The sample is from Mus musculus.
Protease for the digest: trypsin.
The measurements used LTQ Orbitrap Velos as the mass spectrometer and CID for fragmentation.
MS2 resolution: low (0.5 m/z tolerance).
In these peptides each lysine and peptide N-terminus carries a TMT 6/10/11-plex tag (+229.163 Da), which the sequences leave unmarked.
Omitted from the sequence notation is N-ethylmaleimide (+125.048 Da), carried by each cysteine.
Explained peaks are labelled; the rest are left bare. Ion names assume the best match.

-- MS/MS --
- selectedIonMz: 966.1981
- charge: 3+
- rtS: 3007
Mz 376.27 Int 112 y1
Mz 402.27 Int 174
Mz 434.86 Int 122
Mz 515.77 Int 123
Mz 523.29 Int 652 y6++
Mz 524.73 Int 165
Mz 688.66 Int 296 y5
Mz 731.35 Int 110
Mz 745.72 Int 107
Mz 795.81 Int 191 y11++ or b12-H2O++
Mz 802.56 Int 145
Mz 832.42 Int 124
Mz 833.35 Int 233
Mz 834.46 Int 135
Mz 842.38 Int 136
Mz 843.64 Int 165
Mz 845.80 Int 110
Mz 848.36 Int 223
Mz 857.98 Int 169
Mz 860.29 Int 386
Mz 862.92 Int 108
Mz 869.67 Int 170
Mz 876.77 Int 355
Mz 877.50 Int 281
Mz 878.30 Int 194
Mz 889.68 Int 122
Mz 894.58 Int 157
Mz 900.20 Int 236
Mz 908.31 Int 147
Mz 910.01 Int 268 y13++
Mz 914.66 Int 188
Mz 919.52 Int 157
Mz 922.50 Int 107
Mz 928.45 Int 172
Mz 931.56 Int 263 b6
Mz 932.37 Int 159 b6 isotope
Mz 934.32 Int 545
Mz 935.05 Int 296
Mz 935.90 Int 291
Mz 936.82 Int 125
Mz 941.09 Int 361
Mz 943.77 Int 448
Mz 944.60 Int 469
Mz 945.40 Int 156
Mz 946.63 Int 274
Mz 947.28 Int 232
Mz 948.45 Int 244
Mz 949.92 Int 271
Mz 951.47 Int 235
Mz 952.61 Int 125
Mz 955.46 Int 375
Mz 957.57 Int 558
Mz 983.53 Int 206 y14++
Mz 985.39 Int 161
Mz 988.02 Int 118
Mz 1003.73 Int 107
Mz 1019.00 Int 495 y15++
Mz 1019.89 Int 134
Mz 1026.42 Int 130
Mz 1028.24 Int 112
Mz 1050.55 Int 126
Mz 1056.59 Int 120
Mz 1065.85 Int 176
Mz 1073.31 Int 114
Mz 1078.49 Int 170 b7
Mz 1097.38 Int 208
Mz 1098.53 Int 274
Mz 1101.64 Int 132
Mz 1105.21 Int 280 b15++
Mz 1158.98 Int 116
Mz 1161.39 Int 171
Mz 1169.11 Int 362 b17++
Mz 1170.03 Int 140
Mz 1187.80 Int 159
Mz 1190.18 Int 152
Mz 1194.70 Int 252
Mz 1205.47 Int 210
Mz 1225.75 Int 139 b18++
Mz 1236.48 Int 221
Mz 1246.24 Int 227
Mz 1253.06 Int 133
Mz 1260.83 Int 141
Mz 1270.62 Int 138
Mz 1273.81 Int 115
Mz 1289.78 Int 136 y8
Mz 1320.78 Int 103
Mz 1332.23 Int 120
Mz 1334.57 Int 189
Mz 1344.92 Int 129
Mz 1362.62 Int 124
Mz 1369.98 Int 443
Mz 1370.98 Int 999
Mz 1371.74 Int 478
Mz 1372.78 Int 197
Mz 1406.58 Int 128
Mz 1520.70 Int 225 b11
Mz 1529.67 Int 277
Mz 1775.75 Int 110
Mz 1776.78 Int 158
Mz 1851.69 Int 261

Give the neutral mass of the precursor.
2895.572 Da, the result of (m/z minus 1.00728) times 3.

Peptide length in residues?
20 residues.

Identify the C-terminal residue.
K, lysine.

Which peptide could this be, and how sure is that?
TCTTVAFTQVNSEDKGALAK (confidence 99%)

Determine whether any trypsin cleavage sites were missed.
n = 1; after K15.

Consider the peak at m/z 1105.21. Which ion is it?
The signal at m/z 1105.21 corresponds to b15++, namely the first 15 residues (TCTTVAFTQVNSEDK), charge 2+.

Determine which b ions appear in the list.
b6, b7, b11, b15, b17 and b18.